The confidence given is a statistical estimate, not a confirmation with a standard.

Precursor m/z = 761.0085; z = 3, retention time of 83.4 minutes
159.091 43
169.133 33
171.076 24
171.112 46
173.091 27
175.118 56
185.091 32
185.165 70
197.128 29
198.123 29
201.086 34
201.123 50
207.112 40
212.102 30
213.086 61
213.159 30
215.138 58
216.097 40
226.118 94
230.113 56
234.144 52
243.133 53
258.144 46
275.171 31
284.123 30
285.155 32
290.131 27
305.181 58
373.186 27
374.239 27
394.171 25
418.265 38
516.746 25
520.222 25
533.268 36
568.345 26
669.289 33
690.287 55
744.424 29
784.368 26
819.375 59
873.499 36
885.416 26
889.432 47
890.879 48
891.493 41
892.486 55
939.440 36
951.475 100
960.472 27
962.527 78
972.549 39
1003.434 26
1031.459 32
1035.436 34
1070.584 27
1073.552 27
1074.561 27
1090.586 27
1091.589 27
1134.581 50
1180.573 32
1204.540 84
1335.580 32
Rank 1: VIPQFM[+15.9949]C[+57.0215]QGGDFTNHNGTGGK (0.90)
Mods: oxidation on M6 and carbamidomethylation on C7; Elemental formula: C96H145N29O32S2; Mass error: -0.7 ppm; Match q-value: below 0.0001; Organism: Sparus aurata; Observed mass: 2280.004 Da; Stretches of unproven order: V1-I2, P3-G9, G10-D11, N14-H15, N16-K21
Fragment ions:
ion	m/z
y6	533.268
y8	784.368
y9	885.416
y10^2	516.746
y12	1204.540
y19^3	690.287
b2	213.159
y4-NH3^2	173.091
b8-NH3	1003.434
a2	185.165

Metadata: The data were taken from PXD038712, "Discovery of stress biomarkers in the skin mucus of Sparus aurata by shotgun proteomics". Sample source (organism): Sparus aurata. Sample details: material: skin mucus; treatment: hypoxia. Protease: trypsin. Measurements were performed with Q Exactive as the instrument.